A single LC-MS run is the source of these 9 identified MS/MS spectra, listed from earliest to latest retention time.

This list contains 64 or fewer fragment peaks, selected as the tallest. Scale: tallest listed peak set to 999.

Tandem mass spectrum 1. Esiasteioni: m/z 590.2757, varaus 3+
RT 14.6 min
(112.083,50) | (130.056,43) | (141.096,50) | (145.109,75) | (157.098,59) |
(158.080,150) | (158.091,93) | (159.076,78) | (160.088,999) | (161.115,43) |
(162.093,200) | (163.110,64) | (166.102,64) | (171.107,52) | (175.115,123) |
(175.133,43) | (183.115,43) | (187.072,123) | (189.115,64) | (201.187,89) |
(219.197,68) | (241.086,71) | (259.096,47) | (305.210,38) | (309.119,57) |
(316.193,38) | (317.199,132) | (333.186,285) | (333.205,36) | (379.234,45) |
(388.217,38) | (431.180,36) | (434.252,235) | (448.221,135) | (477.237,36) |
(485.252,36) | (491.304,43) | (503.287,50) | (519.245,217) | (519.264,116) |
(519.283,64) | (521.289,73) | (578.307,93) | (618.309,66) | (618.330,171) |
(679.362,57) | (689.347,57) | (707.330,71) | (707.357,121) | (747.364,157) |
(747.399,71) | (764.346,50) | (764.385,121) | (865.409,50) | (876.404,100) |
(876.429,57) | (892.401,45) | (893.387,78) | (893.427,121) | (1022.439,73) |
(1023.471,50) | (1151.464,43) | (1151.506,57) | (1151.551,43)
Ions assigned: y1-17 = 158.09 | y3 = 333.19 | y4-17 = 431.18 | b1 = 434.25 | y4 = 448.22 | b2-18 = 503.29 | y5 = 519.25 | b2 = 521.29 | b3 = 578.31 | y6 = 618.33 | a4 = 679.36 | b4-18 = 689.35 | b4 = 707.36 | y7 = 747.36 | b5 = 764.39 | y8 = 876.40 | b6 = 893.43 | b7 = 1022.44 | b8 = 1151.51
Peptide: (itraq8)-ESGEGEEEVADSAR 0.99

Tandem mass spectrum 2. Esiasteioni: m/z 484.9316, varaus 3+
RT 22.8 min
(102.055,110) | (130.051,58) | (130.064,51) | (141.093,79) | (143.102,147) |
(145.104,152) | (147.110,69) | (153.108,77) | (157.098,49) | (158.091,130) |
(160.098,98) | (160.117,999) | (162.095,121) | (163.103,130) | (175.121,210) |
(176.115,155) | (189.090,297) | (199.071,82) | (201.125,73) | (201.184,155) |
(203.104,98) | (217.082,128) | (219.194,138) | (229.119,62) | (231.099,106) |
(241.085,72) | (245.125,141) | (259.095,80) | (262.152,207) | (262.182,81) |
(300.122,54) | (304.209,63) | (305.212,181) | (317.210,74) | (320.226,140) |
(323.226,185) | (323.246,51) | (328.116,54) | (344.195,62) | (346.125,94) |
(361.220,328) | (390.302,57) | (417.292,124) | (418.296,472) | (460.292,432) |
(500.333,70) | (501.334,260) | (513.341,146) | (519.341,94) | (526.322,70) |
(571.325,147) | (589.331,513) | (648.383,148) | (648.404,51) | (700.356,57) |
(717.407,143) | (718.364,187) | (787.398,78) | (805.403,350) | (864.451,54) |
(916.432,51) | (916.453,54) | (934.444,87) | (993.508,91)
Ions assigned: E immonium = 102.06 | y1-17 = 158.09 | y1 = 175.12 | internal ES-18 = 199.07 | internal EV-28 = 201.13 | internal TE-28 = 203.10 | internal ES = 217.08 | internal EV = 229.12 | internal TE = 231.10 | y2-17 = 245.13 | y2 = 262.15 | whole tag = 305.21 | y3-17 = 344.20 | internal ESE = 346.13 | y3 = 361.22 | a1 = 390.30 | b1 = 418.30 | y4 = 460.29 | b2-18 = 501.33 | b2 = 519.34 | y5-18 = 571.33 | y5 = 589.33 | b3 = 648.38 | y6-18 = 700.36 | b4-18 = 717.41 | y6 = 718.36 | y7-18 = 787.40 | y7 = 805.40 | b5 = 864.45 | y8-18 = 916.43 | y8 = 934.44 | b6 = 993.51
Peptide: (itraq8)-ITESEEVVSR 0.99

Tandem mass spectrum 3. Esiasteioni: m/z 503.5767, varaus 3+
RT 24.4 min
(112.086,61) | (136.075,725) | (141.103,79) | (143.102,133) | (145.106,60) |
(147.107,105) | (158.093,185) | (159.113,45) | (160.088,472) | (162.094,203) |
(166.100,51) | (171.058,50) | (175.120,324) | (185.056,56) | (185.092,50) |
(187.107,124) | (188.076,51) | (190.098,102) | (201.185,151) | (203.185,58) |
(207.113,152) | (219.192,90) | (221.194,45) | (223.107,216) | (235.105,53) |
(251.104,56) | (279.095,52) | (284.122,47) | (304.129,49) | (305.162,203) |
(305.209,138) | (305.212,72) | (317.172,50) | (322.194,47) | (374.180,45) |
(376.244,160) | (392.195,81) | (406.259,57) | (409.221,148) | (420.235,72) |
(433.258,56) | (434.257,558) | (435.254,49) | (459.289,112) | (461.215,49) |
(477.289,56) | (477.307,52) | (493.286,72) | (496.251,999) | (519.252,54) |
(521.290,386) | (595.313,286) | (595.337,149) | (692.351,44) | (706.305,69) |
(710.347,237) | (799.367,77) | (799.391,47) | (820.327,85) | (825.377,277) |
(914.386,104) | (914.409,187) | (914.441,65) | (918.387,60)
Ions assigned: R-17 immonium = 112.09 | Y immonium = 136.08 | y1-17 = 158.09 | internal VS-28 = 159.11 | y1 = 175.12 | internal VS = 187.11 | internal SY-28 = 223.11 | internal SY = 251.10 | y2-17 = 305.16 | whole tag = 305.21 | y3-17 = 392.20 | a1 = 406.26 | y3 = 409.22 | b1 = 434.26 | y4 = 496.25 | b2 = 521.29 | y6 = 710.35 | y7 = 825.38 | b5 = 914.41
Peptide: (itraq8)-ESYDDVSSFR 0.99

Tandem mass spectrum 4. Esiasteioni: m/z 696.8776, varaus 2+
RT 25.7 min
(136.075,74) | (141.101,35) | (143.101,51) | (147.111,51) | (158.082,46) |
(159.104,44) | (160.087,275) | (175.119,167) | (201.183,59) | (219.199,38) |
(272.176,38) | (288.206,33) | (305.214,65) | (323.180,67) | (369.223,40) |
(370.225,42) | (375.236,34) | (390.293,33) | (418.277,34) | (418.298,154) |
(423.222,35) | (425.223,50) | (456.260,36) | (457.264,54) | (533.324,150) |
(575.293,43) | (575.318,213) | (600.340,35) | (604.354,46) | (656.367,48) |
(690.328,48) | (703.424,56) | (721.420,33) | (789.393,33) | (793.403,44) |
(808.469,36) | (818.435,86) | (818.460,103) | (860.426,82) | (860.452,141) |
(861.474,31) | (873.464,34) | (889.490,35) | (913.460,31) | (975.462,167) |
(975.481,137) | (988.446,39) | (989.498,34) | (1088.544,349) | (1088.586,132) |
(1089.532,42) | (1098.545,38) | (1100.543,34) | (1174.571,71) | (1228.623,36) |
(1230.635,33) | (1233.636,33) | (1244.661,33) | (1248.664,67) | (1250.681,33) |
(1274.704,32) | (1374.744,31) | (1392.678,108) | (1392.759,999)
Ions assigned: y1 = 175.12 | whole tag = 305.21 | y3 = 375.24 | b1 = 418.30 | b2 = 533.32 | y5 = 575.32 | b3 = 604.35 | y6 = 690.33 | b4 = 703.42 | b5 = 818.46 | y8 = 860.45 | b6 = 889.49 | y9 = 975.48 | parent = 1392.76
Peptide: (itraq8)-IDAVDAETVR 0.90

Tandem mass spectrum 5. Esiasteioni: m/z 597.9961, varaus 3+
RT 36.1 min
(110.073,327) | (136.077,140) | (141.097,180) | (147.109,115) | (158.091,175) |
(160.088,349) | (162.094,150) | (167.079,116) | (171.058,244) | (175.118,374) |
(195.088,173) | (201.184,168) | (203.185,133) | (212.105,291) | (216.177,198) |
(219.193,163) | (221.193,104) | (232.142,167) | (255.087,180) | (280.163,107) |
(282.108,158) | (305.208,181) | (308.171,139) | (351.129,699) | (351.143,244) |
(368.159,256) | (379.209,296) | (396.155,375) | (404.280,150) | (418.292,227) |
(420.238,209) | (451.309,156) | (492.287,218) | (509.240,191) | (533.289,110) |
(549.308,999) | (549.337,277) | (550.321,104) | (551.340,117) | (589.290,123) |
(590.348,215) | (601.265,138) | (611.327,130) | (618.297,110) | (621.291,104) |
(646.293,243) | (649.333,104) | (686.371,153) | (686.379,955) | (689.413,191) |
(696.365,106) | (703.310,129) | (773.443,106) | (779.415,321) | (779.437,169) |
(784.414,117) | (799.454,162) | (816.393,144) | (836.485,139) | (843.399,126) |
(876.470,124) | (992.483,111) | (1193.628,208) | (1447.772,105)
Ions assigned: y1-17 = 158.09 | y1 = 175.12 | y2 = 232.14 | b1 = 420.24 | b3 = 590.35 | y6-64 = 611.33 | b4 = 689.41 | y8-64 = 779.42 | b5 = 836.49 | y8 = 843.40
Peptide: (itraq8)-DLGVFIPAPM(ox)AQGR 0.90

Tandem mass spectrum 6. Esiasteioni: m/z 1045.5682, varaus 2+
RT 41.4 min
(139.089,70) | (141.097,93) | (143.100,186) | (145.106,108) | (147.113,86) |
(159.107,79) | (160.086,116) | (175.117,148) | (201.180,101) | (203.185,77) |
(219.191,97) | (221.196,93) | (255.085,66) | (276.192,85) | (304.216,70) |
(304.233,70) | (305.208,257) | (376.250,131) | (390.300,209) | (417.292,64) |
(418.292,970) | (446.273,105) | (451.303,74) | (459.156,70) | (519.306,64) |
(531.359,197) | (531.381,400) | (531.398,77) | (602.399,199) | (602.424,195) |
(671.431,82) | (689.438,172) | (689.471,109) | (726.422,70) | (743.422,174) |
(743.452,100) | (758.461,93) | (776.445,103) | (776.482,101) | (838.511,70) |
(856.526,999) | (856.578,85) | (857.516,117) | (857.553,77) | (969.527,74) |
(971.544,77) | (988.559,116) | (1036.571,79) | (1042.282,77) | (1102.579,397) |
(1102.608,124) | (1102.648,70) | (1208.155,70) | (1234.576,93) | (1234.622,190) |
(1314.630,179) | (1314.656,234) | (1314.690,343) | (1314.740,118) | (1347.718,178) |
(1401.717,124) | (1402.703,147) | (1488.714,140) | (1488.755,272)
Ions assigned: y1 = 175.12 | a1 = 390.30 | b1 = 418.29 | y4 = 446.27 | internal PDMD = 459.16 | b2 = 531.38 | b3 = 602.42 | b4-18 = 671.43 | b4 = 689.44 | y7-17 = 726.42 | y7 = 743.45 | b5-18 = 758.46 | b5 = 776.48 | y8-18 = 838.51 | y8 = 856.53 | y9 = 971.54 | b7 = 988.56 | parent-18(2+) = 1036.57 | y10 = 1102.58 | b9 = 1234.62 | y12 = 1314.66 | b10 = 1347.72 | y13 = 1401.72 | y14 = 1488.76
Peptide: (itraq8)-IIASSPDMDLPTVSALR 0.99

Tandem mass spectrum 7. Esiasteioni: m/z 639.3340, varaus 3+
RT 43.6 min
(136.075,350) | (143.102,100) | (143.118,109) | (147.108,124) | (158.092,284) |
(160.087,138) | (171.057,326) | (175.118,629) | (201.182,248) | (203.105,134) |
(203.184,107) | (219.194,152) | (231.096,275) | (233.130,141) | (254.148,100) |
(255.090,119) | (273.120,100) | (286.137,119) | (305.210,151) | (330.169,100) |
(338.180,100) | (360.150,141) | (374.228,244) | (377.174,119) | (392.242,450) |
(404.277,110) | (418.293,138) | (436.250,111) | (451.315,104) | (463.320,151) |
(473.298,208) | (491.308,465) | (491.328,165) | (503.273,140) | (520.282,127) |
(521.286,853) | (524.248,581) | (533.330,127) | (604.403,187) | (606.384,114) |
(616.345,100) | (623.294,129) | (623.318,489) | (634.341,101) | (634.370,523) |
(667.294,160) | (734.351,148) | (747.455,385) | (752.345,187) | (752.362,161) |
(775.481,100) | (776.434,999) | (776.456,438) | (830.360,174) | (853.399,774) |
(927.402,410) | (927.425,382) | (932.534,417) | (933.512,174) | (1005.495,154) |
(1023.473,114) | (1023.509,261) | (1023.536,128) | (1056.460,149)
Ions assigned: Y immonium = 136.08 | y1-17 = 158.09 | y1 = 175.12 | whole tag = 305.21 | y2 = 338.18 | a1 = 392.24 | b2 = 533.33 | a3 = 606.38 | b3 = 634.37 | b4 = 747.46
Peptide: (itraq8)-DITLFHAM(ox)DTLYR 0.90

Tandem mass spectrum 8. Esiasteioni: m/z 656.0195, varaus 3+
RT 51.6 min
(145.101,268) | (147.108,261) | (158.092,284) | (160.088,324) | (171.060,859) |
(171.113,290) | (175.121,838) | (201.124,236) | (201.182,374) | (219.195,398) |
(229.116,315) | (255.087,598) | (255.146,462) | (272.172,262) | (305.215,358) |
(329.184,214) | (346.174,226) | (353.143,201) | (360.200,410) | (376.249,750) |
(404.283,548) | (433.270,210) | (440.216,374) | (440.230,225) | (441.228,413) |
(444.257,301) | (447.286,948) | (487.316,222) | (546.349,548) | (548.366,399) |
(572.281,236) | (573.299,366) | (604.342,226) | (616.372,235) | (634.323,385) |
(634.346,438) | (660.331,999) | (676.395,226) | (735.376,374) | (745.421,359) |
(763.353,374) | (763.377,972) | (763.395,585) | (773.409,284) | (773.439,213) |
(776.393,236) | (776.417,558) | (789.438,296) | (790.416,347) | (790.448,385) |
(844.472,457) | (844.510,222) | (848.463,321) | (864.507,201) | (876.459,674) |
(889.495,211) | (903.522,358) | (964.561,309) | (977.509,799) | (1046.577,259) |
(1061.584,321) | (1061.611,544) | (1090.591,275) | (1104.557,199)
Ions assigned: y1-17 = 158.09 | y1 = 175.12 | y2-17 = 255.15 | y2 = 272.17 | whole tag = 305.22 | b1 = 404.28 | y4 = 444.26 | y5 = 573.30 | y6 = 660.33 | b4 = 763.38 | y7 = 773.41 | a5 = 848.46 | b5 = 876.46 | y9 = 977.51 | b7 = 1046.58 | y10 = 1090.59
Peptide: (itraq8)-VDDEILGFISEATPR 0.99

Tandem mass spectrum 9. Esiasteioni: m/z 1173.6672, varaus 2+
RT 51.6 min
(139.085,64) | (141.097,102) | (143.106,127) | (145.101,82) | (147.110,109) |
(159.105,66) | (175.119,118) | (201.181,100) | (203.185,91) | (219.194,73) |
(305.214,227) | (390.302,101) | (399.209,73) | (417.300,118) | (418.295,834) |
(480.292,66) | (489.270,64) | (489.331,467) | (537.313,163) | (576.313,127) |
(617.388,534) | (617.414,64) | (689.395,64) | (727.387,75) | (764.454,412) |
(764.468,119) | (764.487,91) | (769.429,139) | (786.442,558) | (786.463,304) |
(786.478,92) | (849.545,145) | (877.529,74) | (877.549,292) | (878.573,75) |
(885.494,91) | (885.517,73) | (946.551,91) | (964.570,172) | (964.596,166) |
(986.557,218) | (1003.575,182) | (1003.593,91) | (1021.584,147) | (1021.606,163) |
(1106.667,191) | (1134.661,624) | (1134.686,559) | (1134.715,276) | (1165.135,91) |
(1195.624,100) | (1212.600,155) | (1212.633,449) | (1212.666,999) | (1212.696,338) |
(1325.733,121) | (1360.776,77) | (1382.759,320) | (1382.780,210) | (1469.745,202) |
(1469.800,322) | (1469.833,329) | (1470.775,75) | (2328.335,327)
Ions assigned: y1 = 175.12 | whole tag = 305.21 | a1 = 390.30 | b1 = 418.30 | y4 = 489.27 | b2 = 489.33 | y5 = 576.31 | b3 = 617.39 | y6 = 689.40 | b4 = 764.47 | y7-17 = 769.43 | y7 = 786.44 | a5 = 849.55 | b5 = 877.55 | y8 = 885.52 | b6-18 = 946.55 | b6 = 964.57 | y9 = 986.56 | b7-18 = 1003.59 | b7 = 1021.61 | b8 = 1134.69 | parent-17(2+) = 1165.14 | y11-17 = 1195.62 | y11 = 1212.67 | y12 = 1325.73 | b10 = 1360.78 | y13 = 1382.76 | y14 = 1469.80
Peptide: (itraq8)-IAQFLSGIPETVPLSTVNR 0.99

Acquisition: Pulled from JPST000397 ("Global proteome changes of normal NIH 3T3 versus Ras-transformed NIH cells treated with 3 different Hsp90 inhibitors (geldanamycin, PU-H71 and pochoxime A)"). The sample originates from Mus musculus. Sample conditions: material: cultured fibroblast cells; time: 24 h treatment; medium: DMEM with 10% fetal bovine serum; mixed in run: normal NIH-3T3 and Ras-transformed NIH-3T3 cells treated with vehicle (DMSO), geldanamycin, PU-H71 or pochoxime A. The sample was digested using trypsin. Acquisition instrument: TripleTOF 5600.